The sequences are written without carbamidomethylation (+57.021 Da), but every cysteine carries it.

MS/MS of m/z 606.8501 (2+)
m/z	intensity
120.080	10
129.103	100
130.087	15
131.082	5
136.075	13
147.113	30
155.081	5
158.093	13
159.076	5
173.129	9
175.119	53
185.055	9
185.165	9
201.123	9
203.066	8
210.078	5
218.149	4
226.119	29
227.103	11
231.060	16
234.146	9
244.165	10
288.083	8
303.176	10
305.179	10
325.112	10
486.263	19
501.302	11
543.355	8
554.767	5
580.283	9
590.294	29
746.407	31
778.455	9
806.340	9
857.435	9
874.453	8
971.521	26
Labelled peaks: 147.11 -> y1 +K, 218.15 -> y2 +A, 305.18 -> y3 +S, 501.30 -> y5 +PV, 746.41 -> y8 +SAS, 874.45 -> y9 +Q, 971.52 -> y10 +P, 486.26 -> y10 2+, 129.10 -> y1-H2O, 130.09 -> y1-NH3, 201.12 -> y2-NH3, 857.44 -> y9-NH3
Peptide matches:
* KLPQSASPVSAK (99%)
Modifications: none; Monoisotopic mass: 1211.6874 Da; Bonds covered: 7 of 11; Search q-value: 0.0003; Protein match: Protein deacetylase HDAC6 (Hdac6, A0A8I6GM68); Position in protein: 884-895; Taxon: Rattus norvegicus; Order not fixed by the main ion series: K1-L2, S5-S7, P8-V9

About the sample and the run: Sampled organism(s): Rattus norvegicus. Conditions of this sample: material: neonatal cardiomyocyte and sympathetic neuron co-culture cells; treatment: co-culture with sympathetic stellate neurons. Digestion of the proteins employed trypsin. Source instrument: Q Exactive.